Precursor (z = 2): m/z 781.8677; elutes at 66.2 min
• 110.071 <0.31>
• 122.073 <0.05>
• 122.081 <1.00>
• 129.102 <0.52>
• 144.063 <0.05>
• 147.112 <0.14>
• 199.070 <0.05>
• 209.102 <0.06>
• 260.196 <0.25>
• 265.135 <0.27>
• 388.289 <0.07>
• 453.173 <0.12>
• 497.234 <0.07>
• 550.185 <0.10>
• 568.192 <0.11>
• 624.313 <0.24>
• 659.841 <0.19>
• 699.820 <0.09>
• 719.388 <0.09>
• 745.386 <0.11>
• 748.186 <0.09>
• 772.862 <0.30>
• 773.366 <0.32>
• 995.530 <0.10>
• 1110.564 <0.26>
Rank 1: EDAHDYLSEDKLK 99%
Formula: C67H103N17O26; Calculated mass: 1561.7260 Da; Share of listed intensity explained: 64%; Cleavages seen: 8 of 12; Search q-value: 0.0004; Measured neutral mass: 1561.721 Da; Order taken from the database: E1-D2, Y6-L7, S8-D10
Peak assignments: 129.102 = y1-H2O, 773.366 = p-H2O++ isotope, 110.071 = immonium H, 772.862 = p-H2O++, 1110.564 = y9, 260.196 = y2, 624.313 = y10++, 659.841 = y11++, 147.112 = y1, 453.173 = b4, 568.192 = b5, 550.185 = b5-H2O, 995.530 = y8, 719.388 = y6, 388.289 = y3, 209.102 = int. AH

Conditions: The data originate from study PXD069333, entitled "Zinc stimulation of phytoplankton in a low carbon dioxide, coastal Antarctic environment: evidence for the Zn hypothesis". Shipboard incubation experiments with natural coastal Antarctic phytoplankton communities tested whether zinc, iron and vitamin B12 limit growth. Seawater was amended with iron, zinc, B12, combinations, or the iron chelator desferrioxamine B, and the biomass was analysed by metaproteomics to detect zinc and iron stress proteins. Recorded for this sample: organism: marine phytoplankton community (marine metagenome); material: seawater particulate biomass on GFF filter; setting: coastal Antarctic surface ocean, shipboard incubation; treatment: iron. Digest: trypsin. The instrument was Orbitrap Fusion.